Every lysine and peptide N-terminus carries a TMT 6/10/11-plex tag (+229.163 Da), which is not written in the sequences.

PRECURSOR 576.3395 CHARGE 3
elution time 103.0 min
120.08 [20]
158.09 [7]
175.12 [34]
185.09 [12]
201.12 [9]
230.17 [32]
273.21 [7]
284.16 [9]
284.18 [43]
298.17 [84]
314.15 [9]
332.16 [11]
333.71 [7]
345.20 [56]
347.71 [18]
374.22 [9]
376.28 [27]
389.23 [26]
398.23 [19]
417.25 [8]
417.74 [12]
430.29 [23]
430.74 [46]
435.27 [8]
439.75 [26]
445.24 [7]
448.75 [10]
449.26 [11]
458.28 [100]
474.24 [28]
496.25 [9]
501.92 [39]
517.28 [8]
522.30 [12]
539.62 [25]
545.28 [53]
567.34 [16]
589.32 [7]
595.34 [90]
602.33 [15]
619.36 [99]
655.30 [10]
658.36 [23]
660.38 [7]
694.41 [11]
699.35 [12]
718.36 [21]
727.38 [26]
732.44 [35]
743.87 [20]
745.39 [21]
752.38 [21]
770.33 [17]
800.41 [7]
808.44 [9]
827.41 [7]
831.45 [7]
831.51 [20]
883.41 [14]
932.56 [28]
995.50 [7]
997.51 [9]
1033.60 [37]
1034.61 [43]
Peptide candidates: {"DIHVTTVLPSFLR": "confident, 99%"}
Modified residues: only the fixed ones
Molecular formula: C77[13C]4H132N19[15N]O21
Explained intensity: 62%
Protein: Short-chain dehydrogenase/reductase 3 (Dmel\CG13833, Q9VCS2)
Position in protein: 227-239
Protein's organism: Drosophila melanogaster
Ions assigned: y1 = 175.12, y3 = 435.27, y4 = 522.30, y5 = 619.36, y6 = 732.44, y7 = 831.51, y8 = 932.56, y9 = 1033.60, b1 = 345.20, b2 = 458.28, b3 = 595.34, b3^2 = 298.17, b4 = 694.41, b4^2 = 347.71, b5^2 = 398.23, b6^2 = 448.75, y1-17 = 158.09, y5-17 = 602.33, b5-18^2 = 389.23, b6-18^2 = 439.75, a2 = 430.29, a3 = 567.34, int. PS = 185.09, int. VT = 201.12, int. PSF-18 = 314.15, int. PSF = 332.16, int. LPSF = 445.24, F immonium = 120.08, tag ion = 230.17, b6^2 isotope = 449.26, y9 isotope = 1034.61

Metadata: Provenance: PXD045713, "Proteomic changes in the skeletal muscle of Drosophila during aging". Organism of origin: Drosophila melanogaster. Peptides were generated by digestion with trypsin. Fragment spectra were generated by HCD and measured on Orbitrap Fusion.